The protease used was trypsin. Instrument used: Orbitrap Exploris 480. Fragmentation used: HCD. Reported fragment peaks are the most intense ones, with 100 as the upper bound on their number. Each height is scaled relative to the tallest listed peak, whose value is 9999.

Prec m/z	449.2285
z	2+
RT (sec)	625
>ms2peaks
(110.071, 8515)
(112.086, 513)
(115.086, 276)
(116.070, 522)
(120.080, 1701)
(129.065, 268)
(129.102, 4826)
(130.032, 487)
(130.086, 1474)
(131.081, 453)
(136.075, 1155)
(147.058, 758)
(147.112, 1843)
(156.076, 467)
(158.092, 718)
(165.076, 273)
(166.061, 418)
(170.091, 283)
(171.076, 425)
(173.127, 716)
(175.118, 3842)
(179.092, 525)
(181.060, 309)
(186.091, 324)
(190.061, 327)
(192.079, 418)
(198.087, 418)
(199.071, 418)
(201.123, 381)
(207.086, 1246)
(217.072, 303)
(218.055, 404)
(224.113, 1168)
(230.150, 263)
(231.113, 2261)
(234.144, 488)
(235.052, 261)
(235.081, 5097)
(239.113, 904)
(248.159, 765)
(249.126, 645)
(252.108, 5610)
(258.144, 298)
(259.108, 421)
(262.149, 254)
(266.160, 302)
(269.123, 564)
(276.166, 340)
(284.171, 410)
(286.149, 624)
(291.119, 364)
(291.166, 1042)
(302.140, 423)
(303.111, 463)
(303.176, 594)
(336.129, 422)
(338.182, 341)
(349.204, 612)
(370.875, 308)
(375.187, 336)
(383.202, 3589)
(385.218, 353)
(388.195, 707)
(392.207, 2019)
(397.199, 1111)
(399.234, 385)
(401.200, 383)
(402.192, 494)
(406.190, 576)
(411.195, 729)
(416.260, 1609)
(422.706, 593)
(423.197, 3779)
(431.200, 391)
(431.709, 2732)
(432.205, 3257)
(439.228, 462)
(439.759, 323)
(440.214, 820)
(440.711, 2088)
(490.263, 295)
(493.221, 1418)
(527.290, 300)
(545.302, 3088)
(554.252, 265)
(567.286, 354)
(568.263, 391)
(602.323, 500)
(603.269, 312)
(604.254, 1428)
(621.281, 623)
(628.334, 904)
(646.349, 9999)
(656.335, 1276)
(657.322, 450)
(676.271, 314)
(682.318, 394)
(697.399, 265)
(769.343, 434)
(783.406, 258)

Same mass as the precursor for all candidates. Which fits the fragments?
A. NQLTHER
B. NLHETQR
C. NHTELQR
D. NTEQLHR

C fits best. Matched b and y ions per candidate: 3 for A, 4 for B, 8 for C and 3 for D.

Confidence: 99%
Assigned peaks: 110.07 [immonium H], 112.09 [immonium R-NH3], 158.09 [y1-NH3], 175.12 [y1], 224.11 [a2], 235.08 [b2-NH3], 239.11 [int HT], 252.11 [b2], 286.15 [y2-NH3], 303.18 [y2], 336.13 [b3-NH3], 383.20 [y6-H2O(2+)], 392.21 [y6(2+)], 399.23 [y3-NH3], 416.26 [y3], 440.71 [prec-NH3(2+)], 527.29 [y4-H2O], 545.30 [y4], 628.33 [y5-H2O], 646.35 [y5], 783.41 [y6]